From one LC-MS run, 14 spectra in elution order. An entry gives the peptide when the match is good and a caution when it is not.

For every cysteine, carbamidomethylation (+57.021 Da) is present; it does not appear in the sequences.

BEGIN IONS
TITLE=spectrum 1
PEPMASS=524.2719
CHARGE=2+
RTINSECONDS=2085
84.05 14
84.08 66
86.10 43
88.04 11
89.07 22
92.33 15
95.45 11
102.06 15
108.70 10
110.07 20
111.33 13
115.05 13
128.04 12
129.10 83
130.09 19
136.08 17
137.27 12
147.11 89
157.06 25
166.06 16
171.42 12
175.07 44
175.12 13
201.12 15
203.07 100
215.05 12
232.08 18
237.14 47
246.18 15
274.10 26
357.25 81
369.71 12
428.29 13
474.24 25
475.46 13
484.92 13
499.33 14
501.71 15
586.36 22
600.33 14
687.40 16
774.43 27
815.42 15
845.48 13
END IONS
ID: SDASTSAAPLK
Probability: 99%
Molecular formula: C43H74N12O18
Protein match: Peroxisome assembly protein 26 (Pex26, Q8BGI5)
Taxon: Mus musculus
Residues whose order the peaks leave open: S1-D2, P9-L10
Marked peaks: 84.08 -> immonium K-NH3; 86.10 -> immonium L/I; 88.04 -> immonium D; 129.10 -> y_1-H2O; 130.09 -> y_1-NH3; 147.11 -> y_1; 175.07 -> a_2; 203.07 -> b_2; 274.10 -> b_3; 357.25 -> y_3; 428.29 -> y_4; 499.33 -> y_5; 586.36 -> y_6; 687.40 -> y_7; 774.43 -> y_8; 845.48 -> y_9

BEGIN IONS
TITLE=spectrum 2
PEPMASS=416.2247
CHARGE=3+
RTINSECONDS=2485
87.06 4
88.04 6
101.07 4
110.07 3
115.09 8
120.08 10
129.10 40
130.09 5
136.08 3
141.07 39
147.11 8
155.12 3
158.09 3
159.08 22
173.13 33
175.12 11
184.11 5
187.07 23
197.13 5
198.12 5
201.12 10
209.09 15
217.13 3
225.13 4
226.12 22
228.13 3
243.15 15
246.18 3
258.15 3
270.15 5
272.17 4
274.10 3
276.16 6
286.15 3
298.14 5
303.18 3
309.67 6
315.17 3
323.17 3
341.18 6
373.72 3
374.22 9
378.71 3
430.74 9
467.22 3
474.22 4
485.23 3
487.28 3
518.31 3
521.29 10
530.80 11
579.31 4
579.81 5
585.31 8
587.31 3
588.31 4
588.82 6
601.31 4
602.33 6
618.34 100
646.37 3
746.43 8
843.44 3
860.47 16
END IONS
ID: ADSINKPFAQR
Probability: 99%
Molecular formula: C54H87N17O17
Protein match: Sphingomyelin phosphodiesterase 4 (Smpd4, Q6ZPR5)
Taxon: Mus musculus
Residues whose order the peaks leave open: none
Marked peaks: 87.06 -> immonium N; 88.04 -> immonium D; 101.07 -> immonium Q; 120.08 -> immonium F; 158.09 -> y_1-NH3; 159.08 -> a_2; 173.13 -> int SI-CO; 175.12 -> y_1; 187.07 -> b_2; 201.12 -> int SI; 228.13 -> int IN; 243.15 -> int NK; 274.10 -> b_3; 286.15 -> y_2-NH3; 303.18 -> y_2; 309.67 -> y_5 2+; 315.17 -> b_6 2+; 373.72 -> y_6 2+; 374.22 -> y_3; 430.74 -> y_7 2+; 487.28 -> y_8 2+; 521.29 -> y_4; 530.80 -> y_9 2+; 579.31 -> y_10-H2O 2+; 588.31 -> y_10 2+; 588.82 -> y_10 2+ iso1; 601.31 -> y_5-NH3; 618.34 -> y_5; 746.43 -> y_6; 843.44 -> y_7-NH3; 860.47 -> y_7

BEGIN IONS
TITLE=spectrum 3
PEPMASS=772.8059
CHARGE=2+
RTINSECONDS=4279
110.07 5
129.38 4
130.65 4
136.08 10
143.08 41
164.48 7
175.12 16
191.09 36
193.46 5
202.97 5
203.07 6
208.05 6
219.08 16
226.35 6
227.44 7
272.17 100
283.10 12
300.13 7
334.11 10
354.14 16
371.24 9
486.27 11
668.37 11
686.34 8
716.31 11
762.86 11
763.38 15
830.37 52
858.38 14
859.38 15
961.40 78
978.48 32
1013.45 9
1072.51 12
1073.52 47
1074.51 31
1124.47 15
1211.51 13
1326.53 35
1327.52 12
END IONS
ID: SMDSYMNDDDVPR
Probability: 99%
Molecular formula: C61H93N17O26S2
Protein match: Cell division cycle-associated protein 7 (Cdca7, Q9D0M2)
Taxon: Mus musculus
Residues whose order the peaks leave open: S1-M2
Marked peaks: 136.08 -> immonium Y; 175.12 -> y_1; 191.09 -> a_2; 203.07 -> int DS; 219.08 -> b_2; 272.17 -> y_2; 334.11 -> b_3; 371.24 -> y_3; 486.27 -> y_4; 716.31 -> y_6; 830.37 -> y_7; 961.40 -> y_8; 1124.47 -> y_9; 1211.51 -> y_10; 1326.53 -> y_11

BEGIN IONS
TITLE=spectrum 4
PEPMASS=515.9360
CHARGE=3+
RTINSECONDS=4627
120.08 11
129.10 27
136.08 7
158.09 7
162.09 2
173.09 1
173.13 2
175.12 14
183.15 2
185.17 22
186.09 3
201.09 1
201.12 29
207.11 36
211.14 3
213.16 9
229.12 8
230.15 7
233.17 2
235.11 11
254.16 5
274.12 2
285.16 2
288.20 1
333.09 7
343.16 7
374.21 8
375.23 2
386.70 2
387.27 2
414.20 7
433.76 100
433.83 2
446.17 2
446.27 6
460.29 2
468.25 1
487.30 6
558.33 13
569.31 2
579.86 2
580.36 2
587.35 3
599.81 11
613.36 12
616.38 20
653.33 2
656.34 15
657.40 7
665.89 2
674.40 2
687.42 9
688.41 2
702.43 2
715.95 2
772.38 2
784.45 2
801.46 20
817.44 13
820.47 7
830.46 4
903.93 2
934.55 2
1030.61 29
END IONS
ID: SFLCGDPRPELVR
Probability: 99%
Molecular formula: C67H108N20O20S
Protein match: Solute carrier family 15 member 4 (Slc15a4, Q91W98)
Taxon: Mus musculus
Residues whose order the peaks leave open: S1-F2, C4-D6, P7-R8, P9-E10, L11-V12
Marked peaks: 120.08 -> immonium F; 158.09 -> y_1-NH3; 175.12 -> y_1; 207.11 -> a_2; 235.11 -> b_2; 333.09 -> int CGD; 387.27 -> y_3; 433.76 -> y_7 2+; 446.17 -> int LCGD; 599.81 -> y_10 2+; 613.36 -> y_5; 656.34 -> y_11 2+

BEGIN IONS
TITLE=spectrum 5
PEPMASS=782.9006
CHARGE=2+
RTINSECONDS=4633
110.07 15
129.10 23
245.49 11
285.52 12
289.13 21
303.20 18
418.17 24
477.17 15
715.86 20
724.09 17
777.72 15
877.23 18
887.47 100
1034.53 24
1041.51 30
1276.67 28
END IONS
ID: CKELFPVQMEGVK
Probability: 90%
Molecular formula: C69H113N17O20S2
Protein match: Mitochondrial import receptor subunit TOM40 homolog (Tomm40, Q9QYA2)
Taxon: Mus musculus
Residues whose order the peaks leave open: C1-K2, P6-E10, G11-K13
Marked peaks: 129.10 -> y_1-H2O; 289.13 -> b_2; 303.20 -> y_3; 418.17 -> b_3; 887.47 -> y_8; 1034.53 -> y_9; 1276.67 -> y_11

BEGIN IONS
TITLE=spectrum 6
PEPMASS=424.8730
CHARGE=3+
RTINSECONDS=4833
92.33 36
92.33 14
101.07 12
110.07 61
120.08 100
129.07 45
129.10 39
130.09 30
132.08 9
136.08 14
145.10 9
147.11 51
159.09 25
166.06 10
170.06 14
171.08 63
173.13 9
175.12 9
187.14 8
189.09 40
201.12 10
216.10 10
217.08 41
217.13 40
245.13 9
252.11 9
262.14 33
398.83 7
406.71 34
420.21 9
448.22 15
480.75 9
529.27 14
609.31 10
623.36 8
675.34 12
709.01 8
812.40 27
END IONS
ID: TDPFHNIWDK
Probability: 99%
Molecular formula: C59H81N15O17
Protein match: Phosphatidylserine synthase 2 (Ptdss2, Q9Z1X2)
Taxon: Mus musculus
Residues whose order the peaks leave open: T1-D2, P3-F4, N6-I7
Marked peaks: 110.07 -> immonium H; 120.08 -> immonium F; 129.10 -> y_1-H2O; 130.09 -> y_1-NH3; 147.11 -> y_1; 159.09 -> immonium W; 189.09 -> a_2; 216.10 -> y_3-NH3 2+; 217.08 -> b_2; 217.13 -> int PF-CO; 245.13 -> int PF; 252.11 -> int HN; 262.14 -> y_2; 406.71 -> y_6 2+; 448.22 -> y_3; 609.31 -> int PFHNI; 675.34 -> y_5; 812.40 -> y_6

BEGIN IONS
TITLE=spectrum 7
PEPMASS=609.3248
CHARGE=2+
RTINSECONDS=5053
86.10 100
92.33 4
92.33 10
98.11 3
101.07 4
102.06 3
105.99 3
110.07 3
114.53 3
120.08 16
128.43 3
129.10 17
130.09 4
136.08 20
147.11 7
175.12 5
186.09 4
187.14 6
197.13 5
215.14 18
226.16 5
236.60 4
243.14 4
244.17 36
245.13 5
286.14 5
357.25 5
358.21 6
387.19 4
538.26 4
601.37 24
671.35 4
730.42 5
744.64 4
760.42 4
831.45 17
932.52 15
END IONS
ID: GDLTTEPFLPK
Probability: 99%
Molecular formula: C56H88N12O18
Protein match: UDP-galactose translocator (Slc35a2, Q9R0M8)
Taxon: Mus musculus
Residues whose order the peaks leave open: G1-L3, P7-F8
Marked peaks: 86.10 -> immonium L/I; 102.06 -> immonium E; 120.08 -> immonium F; 129.10 -> y_1-H2O; 130.09 -> y_1-NH3; 147.11 -> y_1; 187.14 -> int LT-CO; 197.13 -> int LT-H2O; 215.14 -> int LT; 226.16 -> y_2-H2O; 244.17 -> y_2; 245.13 -> int PF; 286.14 -> b_3; 357.25 -> y_3; 358.21 -> int PFL; 387.19 -> b_4; 601.37 -> y_5; 730.42 -> y_6; 831.45 -> y_7; 932.52 -> y_8

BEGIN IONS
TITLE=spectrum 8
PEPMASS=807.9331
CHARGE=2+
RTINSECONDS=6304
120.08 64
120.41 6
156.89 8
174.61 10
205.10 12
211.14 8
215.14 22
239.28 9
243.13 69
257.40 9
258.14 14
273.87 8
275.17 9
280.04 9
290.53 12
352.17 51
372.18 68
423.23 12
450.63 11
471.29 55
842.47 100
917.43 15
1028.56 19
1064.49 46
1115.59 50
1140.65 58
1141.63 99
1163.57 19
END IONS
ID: VSAELSWPSVLSSPR
Probability: 90%
Molecular formula: C72H115N19O23
Protein match: Transmembrane protein 131 (Tmem131, O70472)
Taxon: Mus musculus
Residues whose order the peaks leave open: V1-A3, E4-L5, P8-R15
Marked peaks: 258.14 -> b_3; 842.47 -> y_8; 1028.56 -> y_9; 1115.59 -> y_10

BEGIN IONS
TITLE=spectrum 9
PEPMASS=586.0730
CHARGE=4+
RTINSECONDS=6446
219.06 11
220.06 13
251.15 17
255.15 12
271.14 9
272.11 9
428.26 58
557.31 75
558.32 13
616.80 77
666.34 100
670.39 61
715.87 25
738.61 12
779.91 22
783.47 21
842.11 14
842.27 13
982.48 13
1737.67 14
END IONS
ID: LHGQPLRDGEEVVQLLEGVPR
Probability: 90%
Molecular formula: C102H169N31O32
Protein match: Zinc finger and SCAN domain-containing protein 10 (Zscan10, Q3URR7)
Taxon: Mus musculus
Residues whose order the peaks leave open: L1-H2, G3-E11, G18-R21
Marked peaks: 251.15 -> b_2; 255.15 -> y_2-NH3; 428.26 -> y_4; 557.31 -> y_5; 616.80 -> b_11 2+; 666.34 -> b_12 2+; 670.39 -> y_6; 715.87 -> b_13 2+; 779.91 -> b_14 2+; 783.47 -> y_7

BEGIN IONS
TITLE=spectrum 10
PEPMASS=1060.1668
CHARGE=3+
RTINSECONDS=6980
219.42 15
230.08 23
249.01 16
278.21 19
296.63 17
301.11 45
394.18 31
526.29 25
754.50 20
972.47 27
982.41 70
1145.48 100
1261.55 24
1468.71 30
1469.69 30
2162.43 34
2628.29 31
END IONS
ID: DNAAVDGISLHLQDTCPLLYSTDDAVCSK
Probability: 60%
Not ruled out: other, 40%
Marked peaks: 230.08 -> b_2; 301.11 -> b_3; 394.18 -> y_3; 982.41 -> y_9; 1145.48 -> y_10; 1468.71 -> y_13

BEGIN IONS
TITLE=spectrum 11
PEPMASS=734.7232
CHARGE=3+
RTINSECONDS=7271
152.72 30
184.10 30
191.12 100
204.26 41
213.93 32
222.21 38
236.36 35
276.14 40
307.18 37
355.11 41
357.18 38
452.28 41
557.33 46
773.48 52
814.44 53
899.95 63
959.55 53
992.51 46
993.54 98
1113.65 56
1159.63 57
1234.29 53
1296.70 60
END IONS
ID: AFGADLISMHSLADVEVVVTK
Probability: 90%
Molecular formula: C98H160N24O31S
Protein match: Lymphocyte antigen 75 (Ly75, Q60767)
Taxon: Mus musculus
Residues whose order the peaks leave open: A1-F2, A4-L6, I7-M9, H10-L12, A13-D14, V15-K21
Marked peaks: 191.12 -> a_2; 276.14 -> b_3; 773.48 -> y_7; 814.44 -> y_15 2+; 959.55 -> y_9; 992.51 -> y_19 2+; 1296.70 -> y_12

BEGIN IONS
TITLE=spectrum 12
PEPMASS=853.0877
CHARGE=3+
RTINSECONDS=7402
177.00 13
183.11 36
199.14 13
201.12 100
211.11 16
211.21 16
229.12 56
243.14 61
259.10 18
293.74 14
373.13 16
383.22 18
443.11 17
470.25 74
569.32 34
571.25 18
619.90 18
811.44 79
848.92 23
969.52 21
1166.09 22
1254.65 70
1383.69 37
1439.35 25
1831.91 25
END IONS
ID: EVIEENFAELEDQSLEIVSAHR
Probability: 90%
Molecular formula: C110H173N29O41
Protein match: LINE-1 type transposase domain-containing protein 1 (L1td1, Q587J6)
Taxon: Mus musculus
Residues whose order the peaks leave open: E1-V2, I3-F7, A8-L10, D12-L15, E16-I17, A20-R22
Marked peaks: 201.12 -> a_2; 211.11 -> b_2-H2O; 229.12 -> b_2; 243.14 -> int IE; 373.13 -> int EEN; 383.22 -> y_3; 470.25 -> y_4; 569.32 -> y_5; 811.44 -> y_7; 848.92 -> y_15 2+; 1254.65 -> y_11; 1383.69 -> y_12

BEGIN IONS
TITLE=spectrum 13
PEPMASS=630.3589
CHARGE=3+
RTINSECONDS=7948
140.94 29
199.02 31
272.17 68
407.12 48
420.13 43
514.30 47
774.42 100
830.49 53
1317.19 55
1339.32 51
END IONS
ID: LHPGLLELLEPYLEPR
Probability: 60%
Not ruled out: other, 40%
Marked peaks: 272.17 -> y_2; 514.30 -> y_4; 774.42 -> y_6

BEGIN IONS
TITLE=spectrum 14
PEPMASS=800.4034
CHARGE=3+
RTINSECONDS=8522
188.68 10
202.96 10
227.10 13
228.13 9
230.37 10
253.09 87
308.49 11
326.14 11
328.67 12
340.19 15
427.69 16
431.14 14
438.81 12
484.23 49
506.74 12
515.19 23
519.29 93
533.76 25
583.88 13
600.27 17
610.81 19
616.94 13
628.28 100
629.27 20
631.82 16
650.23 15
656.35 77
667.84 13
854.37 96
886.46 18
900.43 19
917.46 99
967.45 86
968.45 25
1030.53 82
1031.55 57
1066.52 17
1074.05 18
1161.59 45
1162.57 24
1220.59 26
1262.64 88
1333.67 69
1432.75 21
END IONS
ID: HDFDLPELVATMLNFHGVSTR
Probability: 99%
Molecular formula: C107H163N29O32S
Protein match: L-threonine 3-dehydrogenase, mitochondrial (Tdh, Q8K3F7)
Taxon: Mus musculus
Residues whose order the peaks leave open: H1-D2, F3-D4, P6-E7, M12-L13, N14-F15, G17-R21
Marked peaks: 227.10 -> int PE; 253.09 -> b_2; 328.67 -> y_6 2+; 340.19 -> int LPE; 427.69 -> b_7 2+; 484.23 -> b_8 2+; 515.19 -> b_4; 519.29 -> y_5; 533.76 -> b_9 2+; 610.81 -> b_11-H2O 2+; 628.28 -> b_5; 631.82 -> y_11 2+; 656.35 -> y_6; 854.37 -> b_7; 886.46 -> y_16 2+; 900.43 -> y_8-NH3; 917.46 -> y_8; 967.45 -> b_8; 1066.52 -> b_9; 1074.05 -> y_19 2+; 1161.59 -> y_10; 1220.59 -> b_11-H2O; 1262.64 -> y_11; 1333.67 -> y_12; 1432.75 -> y_13

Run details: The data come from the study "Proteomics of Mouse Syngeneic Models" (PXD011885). The sample originates from Mus musculus. Lysis in 100 mM sodium carbonate; 20,000 g pellet as membrane fraction solubilised in RIPA; FASP digestion with trypsin/LysC; nano-LC C18 EASY-Spray column on Q Exactive, label-free (LFQ). The sample: strain: F9; tumor type: teratocarcinoma; extract: membrane-enriched fraction. The enzyme used for digestion was trypsin. For these measurements the instrument was Q Exactive and fragmentation was done by HCD.